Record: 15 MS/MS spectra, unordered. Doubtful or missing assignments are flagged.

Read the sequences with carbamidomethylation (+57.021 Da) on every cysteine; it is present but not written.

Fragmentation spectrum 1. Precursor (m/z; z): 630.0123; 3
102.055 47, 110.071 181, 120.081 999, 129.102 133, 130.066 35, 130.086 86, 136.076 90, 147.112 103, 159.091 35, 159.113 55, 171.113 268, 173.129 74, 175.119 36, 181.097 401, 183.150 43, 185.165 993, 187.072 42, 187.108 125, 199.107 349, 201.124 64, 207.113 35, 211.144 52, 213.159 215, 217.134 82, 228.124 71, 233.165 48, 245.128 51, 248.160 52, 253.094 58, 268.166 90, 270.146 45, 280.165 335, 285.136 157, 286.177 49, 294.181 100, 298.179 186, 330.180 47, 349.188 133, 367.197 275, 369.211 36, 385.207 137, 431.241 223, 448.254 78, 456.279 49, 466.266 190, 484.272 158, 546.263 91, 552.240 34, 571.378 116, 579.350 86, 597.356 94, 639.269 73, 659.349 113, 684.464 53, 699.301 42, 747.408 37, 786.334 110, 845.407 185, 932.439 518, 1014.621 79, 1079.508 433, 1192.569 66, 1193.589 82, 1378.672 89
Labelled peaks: none made
ID: unidentified
Observed mass: 1887.015 Da

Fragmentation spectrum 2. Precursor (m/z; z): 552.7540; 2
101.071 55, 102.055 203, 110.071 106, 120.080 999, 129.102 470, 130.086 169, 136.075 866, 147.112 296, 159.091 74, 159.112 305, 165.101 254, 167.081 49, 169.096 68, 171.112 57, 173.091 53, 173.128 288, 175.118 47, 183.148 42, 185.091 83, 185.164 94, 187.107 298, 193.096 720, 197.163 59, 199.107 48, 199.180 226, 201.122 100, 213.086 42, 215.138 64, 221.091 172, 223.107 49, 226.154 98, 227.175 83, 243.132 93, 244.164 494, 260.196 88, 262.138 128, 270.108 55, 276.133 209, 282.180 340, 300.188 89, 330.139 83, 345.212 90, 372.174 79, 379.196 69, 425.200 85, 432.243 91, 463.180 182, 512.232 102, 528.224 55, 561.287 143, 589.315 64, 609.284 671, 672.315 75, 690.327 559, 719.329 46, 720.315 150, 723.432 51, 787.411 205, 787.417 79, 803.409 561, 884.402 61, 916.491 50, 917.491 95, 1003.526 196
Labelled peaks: 101.071 [Imm-Q]; 120.080 [Imm-F]; 129.102 [y1-H2O+]; 130.086 [y1-NH3+]; 136.075 [Imm-Y]; 147.112 [y1+]; 193.096 [a2+]; 221.091 [b2+]; 262.138 [y2+]; 425.200 [y3+]; 463.180 [internal-PSYD]; 512.232 [y4+]; 609.284 [y5+]; 719.329 [y6-H2O+]; 720.315 [y6-NH3+]; 884.402 [y7+]
ID: GYFQPSYDK - strong, 95%
PTMs: none
Monoisotopic mass: 1103.4924 Da
Observed mass: 1103.493 Da
Residues the ladder does not order: G1-Y2, F3-Q4

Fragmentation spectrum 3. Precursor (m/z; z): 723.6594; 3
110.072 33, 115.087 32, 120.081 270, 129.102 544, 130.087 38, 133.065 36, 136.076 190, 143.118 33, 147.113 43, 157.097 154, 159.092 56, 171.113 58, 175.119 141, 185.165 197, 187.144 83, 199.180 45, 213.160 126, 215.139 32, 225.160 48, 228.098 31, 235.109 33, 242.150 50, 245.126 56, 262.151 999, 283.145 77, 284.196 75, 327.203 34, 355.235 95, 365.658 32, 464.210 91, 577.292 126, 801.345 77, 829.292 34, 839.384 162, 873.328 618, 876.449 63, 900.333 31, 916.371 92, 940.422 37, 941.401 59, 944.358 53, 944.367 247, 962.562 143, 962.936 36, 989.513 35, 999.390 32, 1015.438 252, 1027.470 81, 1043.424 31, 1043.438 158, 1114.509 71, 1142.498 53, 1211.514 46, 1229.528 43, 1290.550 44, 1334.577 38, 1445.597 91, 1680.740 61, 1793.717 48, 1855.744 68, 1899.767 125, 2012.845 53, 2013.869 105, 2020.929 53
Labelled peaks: none made
ID: unknown
Observed mass: 2167.956 Da

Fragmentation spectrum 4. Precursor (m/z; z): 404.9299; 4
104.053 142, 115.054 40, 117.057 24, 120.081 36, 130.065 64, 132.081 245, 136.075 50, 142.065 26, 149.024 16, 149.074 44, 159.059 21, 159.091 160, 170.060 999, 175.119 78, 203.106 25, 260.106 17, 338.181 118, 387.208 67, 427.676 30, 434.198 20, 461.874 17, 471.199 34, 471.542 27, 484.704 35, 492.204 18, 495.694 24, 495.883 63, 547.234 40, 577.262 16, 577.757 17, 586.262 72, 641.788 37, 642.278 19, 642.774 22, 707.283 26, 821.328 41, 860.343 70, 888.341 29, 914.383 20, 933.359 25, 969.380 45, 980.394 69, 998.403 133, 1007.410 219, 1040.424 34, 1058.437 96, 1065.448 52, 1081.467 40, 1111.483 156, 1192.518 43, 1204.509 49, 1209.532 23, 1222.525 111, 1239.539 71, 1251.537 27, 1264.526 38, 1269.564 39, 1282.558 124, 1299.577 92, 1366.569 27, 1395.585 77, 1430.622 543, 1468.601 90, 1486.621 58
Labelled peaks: none made
ID: unassigned
Observed mass: 1615.690 Da

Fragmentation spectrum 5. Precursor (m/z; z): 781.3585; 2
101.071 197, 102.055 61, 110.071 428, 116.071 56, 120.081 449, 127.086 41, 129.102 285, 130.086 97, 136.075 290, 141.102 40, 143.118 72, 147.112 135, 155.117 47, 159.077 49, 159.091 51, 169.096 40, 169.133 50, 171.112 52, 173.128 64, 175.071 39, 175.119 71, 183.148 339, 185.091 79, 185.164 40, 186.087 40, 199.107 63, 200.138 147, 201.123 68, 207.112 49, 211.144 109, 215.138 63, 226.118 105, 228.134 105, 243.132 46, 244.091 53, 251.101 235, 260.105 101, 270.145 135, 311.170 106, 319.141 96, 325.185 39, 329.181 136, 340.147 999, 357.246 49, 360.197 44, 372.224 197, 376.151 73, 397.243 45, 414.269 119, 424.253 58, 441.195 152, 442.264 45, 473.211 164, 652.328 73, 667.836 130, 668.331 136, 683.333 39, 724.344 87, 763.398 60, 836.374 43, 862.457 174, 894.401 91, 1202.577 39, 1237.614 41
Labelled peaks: none made
ID: not identified
Observed mass: 1560.702 Da

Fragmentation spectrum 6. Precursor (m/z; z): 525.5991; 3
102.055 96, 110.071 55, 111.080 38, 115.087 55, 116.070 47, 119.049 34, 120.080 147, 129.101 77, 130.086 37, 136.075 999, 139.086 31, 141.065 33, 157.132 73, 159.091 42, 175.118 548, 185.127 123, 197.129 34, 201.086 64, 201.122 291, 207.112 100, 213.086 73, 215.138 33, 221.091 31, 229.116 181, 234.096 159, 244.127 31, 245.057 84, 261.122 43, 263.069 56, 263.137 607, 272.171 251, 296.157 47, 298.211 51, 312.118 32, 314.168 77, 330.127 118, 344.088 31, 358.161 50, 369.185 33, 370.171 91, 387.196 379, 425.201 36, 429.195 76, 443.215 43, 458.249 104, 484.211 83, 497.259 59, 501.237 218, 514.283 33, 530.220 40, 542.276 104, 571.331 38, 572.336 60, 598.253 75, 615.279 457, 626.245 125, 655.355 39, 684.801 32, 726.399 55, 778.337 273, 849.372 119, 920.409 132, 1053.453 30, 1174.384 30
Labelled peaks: none made
ID: unassigned
Observed mass: 1573.775 Da

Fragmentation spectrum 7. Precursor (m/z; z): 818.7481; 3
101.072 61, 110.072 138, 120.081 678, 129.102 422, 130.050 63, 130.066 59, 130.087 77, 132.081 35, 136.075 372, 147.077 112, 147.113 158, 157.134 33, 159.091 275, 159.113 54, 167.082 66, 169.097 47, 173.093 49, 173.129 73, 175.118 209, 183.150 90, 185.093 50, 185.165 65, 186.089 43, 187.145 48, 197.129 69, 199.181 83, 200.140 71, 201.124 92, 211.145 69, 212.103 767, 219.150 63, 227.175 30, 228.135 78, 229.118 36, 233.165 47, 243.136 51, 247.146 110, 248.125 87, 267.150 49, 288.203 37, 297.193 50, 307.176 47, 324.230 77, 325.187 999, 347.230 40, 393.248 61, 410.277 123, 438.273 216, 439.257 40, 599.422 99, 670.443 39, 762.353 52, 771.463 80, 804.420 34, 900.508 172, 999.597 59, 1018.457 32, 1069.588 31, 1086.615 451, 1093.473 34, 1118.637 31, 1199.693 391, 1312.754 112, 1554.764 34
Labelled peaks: none made
ID: no reliable match
Observed mass: 2453.222 Da

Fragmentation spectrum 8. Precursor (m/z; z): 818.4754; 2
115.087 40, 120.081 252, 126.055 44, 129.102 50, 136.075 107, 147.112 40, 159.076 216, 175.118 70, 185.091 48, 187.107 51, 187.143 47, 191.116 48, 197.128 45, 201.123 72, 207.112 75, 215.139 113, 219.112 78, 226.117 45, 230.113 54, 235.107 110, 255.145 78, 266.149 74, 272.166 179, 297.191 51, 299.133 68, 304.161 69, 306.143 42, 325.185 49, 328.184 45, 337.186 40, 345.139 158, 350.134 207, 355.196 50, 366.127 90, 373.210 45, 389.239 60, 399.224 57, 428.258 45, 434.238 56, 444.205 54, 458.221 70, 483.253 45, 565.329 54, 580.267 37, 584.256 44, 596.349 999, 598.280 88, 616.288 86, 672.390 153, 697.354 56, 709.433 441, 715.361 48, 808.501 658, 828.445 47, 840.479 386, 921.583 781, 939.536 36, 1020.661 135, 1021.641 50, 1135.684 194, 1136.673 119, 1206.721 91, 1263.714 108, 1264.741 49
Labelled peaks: none made
ID: none found
Observed mass: 1634.936 Da

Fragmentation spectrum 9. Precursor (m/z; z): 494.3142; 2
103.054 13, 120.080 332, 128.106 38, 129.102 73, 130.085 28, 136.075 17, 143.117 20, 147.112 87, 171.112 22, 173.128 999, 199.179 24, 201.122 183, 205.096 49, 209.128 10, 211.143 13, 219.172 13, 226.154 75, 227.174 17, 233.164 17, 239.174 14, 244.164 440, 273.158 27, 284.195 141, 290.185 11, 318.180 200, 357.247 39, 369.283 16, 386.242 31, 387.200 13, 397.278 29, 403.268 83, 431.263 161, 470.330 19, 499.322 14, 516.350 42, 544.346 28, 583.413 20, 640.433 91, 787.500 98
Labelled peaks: 120.080 [Imm-F]; 129.102 [y1-H2O+]; 130.085 [y1-NH3+]; 147.112 [y1+]; 205.096 [b2+]; 226.154 [y2-H2O+]; 244.164 [y2+]; 290.185 [a3+]; 318.180 [b3+]; 357.247 [y3+]; 387.200 [b4-H2O+]; 470.330 [y4+]; 583.413 [y5+]
ID: GFLSLIIPK - very strong, 98%
PTMs: none
Monoisotopic mass: 986.6165 Da
Observed mass: 986.614 Da
Residues the ladder does not order: G1-F2

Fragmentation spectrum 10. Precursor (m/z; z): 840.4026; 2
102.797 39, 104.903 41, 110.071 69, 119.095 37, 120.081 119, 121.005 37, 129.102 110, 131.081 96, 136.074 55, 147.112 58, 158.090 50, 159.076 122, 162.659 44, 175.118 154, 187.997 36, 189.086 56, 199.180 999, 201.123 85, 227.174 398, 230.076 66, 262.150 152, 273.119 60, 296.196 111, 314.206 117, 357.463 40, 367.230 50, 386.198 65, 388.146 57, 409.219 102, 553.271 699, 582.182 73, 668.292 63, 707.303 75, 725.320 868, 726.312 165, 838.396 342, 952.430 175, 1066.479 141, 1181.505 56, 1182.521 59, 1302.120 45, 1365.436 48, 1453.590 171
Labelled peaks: none made
ID: no confident match
Observed mass: 1678.791 Da

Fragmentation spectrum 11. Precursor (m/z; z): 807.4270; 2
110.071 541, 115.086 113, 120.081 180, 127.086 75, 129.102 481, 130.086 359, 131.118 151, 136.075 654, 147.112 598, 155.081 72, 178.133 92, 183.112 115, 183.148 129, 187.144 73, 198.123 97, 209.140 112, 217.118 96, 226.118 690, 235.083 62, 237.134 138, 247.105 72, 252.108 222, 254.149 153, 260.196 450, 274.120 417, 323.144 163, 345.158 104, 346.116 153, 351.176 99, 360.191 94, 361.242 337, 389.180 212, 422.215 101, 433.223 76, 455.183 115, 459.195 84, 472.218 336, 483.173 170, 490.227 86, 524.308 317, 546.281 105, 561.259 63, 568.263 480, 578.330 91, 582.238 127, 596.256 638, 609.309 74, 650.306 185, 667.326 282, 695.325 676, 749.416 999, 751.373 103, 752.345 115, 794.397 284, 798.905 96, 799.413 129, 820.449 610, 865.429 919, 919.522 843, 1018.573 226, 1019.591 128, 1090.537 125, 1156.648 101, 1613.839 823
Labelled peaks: none made
ID: no reliable match
Observed mass: 1612.839 Da

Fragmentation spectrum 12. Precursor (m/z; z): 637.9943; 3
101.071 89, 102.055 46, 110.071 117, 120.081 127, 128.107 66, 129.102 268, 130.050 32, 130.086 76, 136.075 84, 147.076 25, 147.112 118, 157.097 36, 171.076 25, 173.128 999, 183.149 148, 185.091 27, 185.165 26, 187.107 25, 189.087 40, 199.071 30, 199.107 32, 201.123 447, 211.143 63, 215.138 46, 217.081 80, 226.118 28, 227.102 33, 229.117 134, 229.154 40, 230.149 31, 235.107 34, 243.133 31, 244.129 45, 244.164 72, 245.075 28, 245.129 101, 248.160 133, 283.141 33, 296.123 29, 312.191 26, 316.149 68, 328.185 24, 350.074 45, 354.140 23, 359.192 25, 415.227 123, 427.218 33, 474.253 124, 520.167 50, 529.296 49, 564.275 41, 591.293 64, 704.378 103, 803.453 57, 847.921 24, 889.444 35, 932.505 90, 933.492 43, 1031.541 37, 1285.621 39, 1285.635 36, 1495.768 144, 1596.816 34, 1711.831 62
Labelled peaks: none made
ID: no peptide assigned
Observed mass: 1910.961 Da

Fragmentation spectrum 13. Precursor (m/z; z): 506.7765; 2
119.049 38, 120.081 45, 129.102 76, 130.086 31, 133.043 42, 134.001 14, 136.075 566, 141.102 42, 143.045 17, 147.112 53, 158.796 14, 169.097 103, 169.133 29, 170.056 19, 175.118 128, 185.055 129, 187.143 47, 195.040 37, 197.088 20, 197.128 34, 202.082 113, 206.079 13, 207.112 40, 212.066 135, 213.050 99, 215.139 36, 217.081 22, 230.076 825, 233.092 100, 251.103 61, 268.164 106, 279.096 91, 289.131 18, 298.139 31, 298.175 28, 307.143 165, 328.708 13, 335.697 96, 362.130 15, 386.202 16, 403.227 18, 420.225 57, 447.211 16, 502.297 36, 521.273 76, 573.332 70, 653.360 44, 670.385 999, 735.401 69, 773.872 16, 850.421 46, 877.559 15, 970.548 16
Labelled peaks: 141.102 [internal-PA-CO]; 169.097 [internal-PA]; 175.118 [y1+]; 202.082 [a2+]; 212.066 [b2-H2O+]; 213.050 [b2-NH3+]; 230.076 [b2+]; 268.164 [internal-PAV]; 335.697 [y6++]; 386.202 [y3-NH3+]; 403.227 [y3+]; 502.297 [y4+]; 573.332 [y5+]; 653.360 [y6-NH3+]; 670.385 [y6+]
ID: DNIPAVVER - strong, 90%
PTMs: none
Monoisotopic mass: 1011.5349 Da
Observed mass: 1011.538 Da
Residues the ladder does not order: D1-N2, V7-E8

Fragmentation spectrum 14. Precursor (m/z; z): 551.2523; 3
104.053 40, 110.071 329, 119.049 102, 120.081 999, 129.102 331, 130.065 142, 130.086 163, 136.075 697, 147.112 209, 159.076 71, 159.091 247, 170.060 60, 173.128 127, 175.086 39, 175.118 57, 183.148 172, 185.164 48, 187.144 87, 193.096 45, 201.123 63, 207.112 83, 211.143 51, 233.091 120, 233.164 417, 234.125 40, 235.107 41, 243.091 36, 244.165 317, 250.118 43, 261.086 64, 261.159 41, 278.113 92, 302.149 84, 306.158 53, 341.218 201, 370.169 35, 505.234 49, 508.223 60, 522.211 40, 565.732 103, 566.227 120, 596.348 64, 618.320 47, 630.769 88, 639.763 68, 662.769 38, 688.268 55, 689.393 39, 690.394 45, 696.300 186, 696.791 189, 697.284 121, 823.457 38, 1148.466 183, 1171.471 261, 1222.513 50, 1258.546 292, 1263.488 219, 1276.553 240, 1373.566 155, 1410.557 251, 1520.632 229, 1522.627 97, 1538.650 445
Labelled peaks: none made
ID: not identified
Observed mass: 1650.735 Da

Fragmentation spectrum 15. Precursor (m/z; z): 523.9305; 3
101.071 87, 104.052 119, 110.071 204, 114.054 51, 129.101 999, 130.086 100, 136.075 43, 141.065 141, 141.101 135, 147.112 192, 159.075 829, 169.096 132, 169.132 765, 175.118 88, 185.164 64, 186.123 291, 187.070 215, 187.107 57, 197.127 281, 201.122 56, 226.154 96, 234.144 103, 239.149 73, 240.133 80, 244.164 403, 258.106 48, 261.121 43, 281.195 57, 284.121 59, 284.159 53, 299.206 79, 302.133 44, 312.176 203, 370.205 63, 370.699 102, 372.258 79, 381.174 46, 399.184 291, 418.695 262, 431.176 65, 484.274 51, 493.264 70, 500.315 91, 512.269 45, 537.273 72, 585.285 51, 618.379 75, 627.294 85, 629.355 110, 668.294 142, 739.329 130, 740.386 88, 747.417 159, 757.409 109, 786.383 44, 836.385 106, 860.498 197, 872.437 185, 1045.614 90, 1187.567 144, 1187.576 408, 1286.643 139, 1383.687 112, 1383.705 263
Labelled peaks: none made
ID: none found
Observed mass: 1568.770 Da

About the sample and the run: Protease: trypsin. Data acquired on Q Exactive. Processing: isotope clusters collapsed and converted to charge 1; other peaks left as measured.